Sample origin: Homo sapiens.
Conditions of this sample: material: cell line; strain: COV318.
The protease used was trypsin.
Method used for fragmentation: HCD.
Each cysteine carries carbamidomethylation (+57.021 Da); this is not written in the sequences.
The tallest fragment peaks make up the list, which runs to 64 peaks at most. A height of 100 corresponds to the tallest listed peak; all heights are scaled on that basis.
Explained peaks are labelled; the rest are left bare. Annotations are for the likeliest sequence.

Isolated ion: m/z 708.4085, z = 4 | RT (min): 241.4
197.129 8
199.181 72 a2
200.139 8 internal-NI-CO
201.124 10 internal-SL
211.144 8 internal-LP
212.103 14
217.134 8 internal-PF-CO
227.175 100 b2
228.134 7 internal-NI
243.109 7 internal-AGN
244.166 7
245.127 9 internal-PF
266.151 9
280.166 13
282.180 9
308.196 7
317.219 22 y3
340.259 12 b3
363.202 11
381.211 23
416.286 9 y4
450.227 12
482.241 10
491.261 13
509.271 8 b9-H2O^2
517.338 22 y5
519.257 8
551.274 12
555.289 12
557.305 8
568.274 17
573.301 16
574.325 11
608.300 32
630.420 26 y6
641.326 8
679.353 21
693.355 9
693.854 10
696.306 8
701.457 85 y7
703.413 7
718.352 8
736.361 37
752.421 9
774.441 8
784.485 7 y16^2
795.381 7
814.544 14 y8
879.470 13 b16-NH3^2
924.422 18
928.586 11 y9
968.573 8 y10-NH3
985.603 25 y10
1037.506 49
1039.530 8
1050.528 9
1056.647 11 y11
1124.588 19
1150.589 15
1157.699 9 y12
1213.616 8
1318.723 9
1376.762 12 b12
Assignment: LLLPFADQHVEIPSLTAGNIALTVGLK
Confidence: 0.99
Close rivals: nothing close
Modifications: none
Explained intensity: 50%
Cleavages seen: 14 of 26
Protein match: Ribosome-releasing factor 2, mitochondrial (GFM2, Q969S9)
Observed mass: 2829.605 Da